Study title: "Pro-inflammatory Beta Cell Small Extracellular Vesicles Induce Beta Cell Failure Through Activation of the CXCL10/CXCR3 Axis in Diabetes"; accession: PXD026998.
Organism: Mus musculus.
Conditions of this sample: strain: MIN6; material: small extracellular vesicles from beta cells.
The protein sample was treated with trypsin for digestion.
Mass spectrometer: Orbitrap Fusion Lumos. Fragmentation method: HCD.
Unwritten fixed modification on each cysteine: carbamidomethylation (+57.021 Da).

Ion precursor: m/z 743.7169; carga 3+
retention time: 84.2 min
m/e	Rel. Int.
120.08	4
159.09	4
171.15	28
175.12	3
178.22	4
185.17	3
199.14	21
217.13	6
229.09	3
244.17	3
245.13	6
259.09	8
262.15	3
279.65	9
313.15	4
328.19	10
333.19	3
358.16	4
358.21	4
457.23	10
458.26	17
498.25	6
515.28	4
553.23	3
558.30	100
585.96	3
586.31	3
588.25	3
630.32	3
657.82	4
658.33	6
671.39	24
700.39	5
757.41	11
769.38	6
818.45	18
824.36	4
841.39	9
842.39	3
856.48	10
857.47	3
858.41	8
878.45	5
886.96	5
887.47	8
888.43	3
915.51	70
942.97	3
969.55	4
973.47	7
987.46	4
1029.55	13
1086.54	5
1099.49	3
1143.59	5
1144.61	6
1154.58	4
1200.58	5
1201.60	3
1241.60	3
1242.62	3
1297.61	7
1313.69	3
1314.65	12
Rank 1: VVEEPNTFGLNNPFLPQASR
Reliability: almost certain
Modifications: none | Formula: C100H153N27O31 | Error: +2.8 ppm | Matched intensity: 76% | Backbone bonds with an ion: 15 of 19 | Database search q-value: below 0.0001
Peak annotations:
mz,ion
120.08,F immonium
171.15,a2
175.12,y1
199.14,b2
217.13,internal-PF-28
229.09,internal-NN
245.13,internal-PF
259.09,internal-EE
262.15,y2
279.65,y5(2+)
313.15,internal-PNT
328.19,b3
333.19,y3
358.16,internal-VEE
358.21,internal-PFL
457.23,b4
458.26,y8(2+)
515.28,y9(2+)
558.30,y5
671.39,y6
769.38,b7
818.45,y7
878.45,y16-17(2+)
886.96,y16(2+)
915.51,y8
942.97,y17-17(2+)
973.47,b9
1029.55,y9
1086.54,b10
1143.59,y10
1200.58,b11
1297.61,b12-17
1313.69,y12
1314.65,b12